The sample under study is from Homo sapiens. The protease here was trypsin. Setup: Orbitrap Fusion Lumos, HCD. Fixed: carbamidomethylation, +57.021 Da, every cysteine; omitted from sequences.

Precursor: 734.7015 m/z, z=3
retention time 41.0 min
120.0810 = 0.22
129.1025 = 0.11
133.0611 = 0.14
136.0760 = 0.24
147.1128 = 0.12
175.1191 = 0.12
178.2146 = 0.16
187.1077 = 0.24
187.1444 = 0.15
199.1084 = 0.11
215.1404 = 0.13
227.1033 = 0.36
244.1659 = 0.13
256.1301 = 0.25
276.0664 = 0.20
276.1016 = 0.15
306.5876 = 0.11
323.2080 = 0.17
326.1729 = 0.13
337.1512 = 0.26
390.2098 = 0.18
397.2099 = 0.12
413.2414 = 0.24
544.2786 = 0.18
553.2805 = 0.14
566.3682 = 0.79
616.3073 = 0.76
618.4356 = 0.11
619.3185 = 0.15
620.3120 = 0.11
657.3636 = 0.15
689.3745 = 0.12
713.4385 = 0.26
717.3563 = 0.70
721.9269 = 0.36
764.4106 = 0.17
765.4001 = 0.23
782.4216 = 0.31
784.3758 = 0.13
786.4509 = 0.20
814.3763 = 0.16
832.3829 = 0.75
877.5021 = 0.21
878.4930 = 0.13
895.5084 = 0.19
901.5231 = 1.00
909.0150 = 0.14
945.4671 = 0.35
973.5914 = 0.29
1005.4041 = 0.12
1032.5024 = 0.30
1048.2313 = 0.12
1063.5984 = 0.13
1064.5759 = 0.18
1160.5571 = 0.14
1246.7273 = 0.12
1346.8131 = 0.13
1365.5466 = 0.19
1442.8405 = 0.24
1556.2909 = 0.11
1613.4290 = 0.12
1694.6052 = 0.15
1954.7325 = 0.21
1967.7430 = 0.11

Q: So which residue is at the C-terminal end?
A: Arginine (R)

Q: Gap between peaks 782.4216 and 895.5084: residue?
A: Observed 113.0868, residue mass 113.0841, matched to leucine or isoleucine (L/I).

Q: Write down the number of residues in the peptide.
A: The peptide has 19 residues.

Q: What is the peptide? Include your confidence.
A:
  QPQPFLALM(+15.99)QSLDTPETNR, very high, 99%

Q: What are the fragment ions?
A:
* 175.1191 = y1
* 390.2098 = y3
* 616.3073 = y5
* 717.3563 = y6
* 832.3829 = y7
* 945.4671 = y8
* 1032.5024 = y9
* 1160.5571 = y10
* 782.4216 = b7
* 895.5084 = b8
* 814.3763 = y7-H2O
* 337.1512 = b3-NH3
* 764.4106 = b7-H2O
* 765.4001 = b7-NH3
* 877.5021 = b8-H2O
* 689.3745 = int. PFLALM(+15.99)
* 120.0810 = imm. F

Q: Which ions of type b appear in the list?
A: b7 and b8.

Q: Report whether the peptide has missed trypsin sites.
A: Zero.

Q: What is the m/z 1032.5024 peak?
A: The identity of the m/z 1032.5024 peak is y9: the last 9 residues (SLDTPETNR), charge 1+.